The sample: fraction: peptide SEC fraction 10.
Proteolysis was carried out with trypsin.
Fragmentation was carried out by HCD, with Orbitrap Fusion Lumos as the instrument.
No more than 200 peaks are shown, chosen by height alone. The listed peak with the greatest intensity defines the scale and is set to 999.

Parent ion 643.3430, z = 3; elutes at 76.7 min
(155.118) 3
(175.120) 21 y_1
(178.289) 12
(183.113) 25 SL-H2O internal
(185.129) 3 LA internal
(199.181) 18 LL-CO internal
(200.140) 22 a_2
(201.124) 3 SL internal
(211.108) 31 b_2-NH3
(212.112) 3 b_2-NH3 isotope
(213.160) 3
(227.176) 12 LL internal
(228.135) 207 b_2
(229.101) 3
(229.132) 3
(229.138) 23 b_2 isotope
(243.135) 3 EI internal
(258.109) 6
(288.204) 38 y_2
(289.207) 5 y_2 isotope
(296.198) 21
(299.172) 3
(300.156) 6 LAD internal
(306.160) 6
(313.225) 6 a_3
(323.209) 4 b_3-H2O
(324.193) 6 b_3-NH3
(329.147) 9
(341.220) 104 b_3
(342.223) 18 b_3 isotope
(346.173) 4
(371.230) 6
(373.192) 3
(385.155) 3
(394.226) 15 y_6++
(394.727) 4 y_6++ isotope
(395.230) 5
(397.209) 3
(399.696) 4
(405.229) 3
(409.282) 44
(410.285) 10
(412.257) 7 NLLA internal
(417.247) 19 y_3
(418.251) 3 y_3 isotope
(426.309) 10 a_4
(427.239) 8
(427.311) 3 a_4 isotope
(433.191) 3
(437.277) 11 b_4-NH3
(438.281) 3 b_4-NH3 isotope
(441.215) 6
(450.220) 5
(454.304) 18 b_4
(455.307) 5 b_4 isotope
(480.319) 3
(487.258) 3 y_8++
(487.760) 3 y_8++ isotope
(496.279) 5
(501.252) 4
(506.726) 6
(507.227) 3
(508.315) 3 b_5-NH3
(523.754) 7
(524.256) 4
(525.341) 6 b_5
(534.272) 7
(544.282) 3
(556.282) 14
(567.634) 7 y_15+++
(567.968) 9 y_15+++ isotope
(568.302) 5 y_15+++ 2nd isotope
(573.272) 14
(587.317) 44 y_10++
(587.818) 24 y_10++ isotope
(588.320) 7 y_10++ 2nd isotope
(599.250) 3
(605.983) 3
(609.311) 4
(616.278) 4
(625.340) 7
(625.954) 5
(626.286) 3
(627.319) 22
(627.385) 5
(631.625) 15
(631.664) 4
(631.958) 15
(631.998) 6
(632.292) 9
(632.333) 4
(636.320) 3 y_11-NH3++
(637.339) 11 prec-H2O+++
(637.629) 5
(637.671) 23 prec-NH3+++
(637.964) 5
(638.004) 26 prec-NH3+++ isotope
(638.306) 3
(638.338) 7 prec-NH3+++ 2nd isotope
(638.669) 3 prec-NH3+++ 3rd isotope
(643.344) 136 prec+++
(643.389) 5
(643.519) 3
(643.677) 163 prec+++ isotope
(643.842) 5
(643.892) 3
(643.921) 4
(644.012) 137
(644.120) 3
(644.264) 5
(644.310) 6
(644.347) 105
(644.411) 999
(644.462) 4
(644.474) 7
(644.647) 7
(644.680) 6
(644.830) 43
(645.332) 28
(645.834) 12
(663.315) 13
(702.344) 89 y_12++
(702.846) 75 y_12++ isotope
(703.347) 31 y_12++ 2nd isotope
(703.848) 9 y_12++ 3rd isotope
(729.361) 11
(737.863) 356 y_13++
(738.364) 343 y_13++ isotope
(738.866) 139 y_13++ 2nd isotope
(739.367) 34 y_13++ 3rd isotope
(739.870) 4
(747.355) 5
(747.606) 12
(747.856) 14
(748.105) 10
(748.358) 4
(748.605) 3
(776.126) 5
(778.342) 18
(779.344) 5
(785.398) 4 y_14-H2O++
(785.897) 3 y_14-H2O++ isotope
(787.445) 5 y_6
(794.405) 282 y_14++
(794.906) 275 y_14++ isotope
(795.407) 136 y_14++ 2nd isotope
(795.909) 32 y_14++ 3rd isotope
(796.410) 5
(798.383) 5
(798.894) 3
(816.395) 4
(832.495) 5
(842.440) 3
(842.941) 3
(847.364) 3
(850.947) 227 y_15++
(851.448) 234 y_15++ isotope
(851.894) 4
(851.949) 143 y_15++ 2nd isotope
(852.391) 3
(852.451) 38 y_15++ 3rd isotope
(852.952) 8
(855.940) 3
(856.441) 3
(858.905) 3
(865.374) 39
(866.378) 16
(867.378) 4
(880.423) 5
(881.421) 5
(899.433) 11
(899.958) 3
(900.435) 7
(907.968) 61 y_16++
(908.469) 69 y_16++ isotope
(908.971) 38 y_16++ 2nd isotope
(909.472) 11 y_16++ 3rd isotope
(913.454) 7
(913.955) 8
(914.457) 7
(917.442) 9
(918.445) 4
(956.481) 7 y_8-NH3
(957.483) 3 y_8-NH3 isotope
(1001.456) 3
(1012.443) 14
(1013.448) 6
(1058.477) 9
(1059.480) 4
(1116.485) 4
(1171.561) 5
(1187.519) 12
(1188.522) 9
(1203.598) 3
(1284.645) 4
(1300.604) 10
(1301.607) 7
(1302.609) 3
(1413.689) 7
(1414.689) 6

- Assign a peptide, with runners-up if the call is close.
  LNLLADDSLADRVDEIR
How sure: almost certain